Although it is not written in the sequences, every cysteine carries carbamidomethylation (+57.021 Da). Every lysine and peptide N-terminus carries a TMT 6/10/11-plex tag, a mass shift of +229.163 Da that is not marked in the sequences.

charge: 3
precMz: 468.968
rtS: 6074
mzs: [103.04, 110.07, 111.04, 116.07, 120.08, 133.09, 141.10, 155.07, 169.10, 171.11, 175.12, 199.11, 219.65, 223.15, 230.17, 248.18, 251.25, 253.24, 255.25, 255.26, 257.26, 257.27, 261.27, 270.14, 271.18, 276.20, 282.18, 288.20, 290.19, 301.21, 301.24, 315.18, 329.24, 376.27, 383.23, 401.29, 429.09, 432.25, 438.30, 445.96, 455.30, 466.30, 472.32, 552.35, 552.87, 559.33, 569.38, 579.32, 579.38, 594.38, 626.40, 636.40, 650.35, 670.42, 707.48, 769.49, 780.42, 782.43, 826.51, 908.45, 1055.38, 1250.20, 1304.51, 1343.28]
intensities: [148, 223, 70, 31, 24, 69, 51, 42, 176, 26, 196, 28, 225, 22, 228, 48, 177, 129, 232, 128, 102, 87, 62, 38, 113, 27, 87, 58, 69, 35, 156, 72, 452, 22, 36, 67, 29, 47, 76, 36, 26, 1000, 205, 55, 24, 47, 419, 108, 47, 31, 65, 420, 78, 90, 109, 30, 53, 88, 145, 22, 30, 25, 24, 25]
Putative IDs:
- VHLGVTPAILR (99%)
Calculated monoisotopic mass: 1403.8816 Da; Matched intensity: 64%; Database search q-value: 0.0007; Peptide ends: one end was not made by the enzyme; Order not fixed by the main ion series: none
Labelled peaks:
mz,ion
110.07,immonium H
141.10,internal PA-CO
169.10,internal PA
171.11,internal LG
175.12,y1
199.11,internal TP
230.17,whole tag
270.14,internal TPA
271.18,y2-NH3
282.18,internal PAI
288.20,y2
290.19,b3++
301.24,a1
329.24,b1
383.23,internal TPAI
401.29,y3
438.30,a2
455.30,y4-NH3
466.30,b2
472.32,y4
552.35,y5-NH3
569.38,y5
579.38,b3
636.40,b4
670.42,y6
769.49,y7
826.51,y8

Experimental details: The sample analysed here came from Cyprinodon variegatus. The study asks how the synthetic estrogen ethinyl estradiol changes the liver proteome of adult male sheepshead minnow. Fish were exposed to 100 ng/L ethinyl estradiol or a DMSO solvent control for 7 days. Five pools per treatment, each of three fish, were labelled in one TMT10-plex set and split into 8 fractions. Recorded for this sample: run type: fraction series; material: liver; sex: male; TMT mix: 5 ethinyl estradiol 100 ng/L pools and 5 solvent control (DMSO) pools; time: 7 days exposure. Digest: trypsin. MS/MS acquired on LTQ Orbitrap Elite.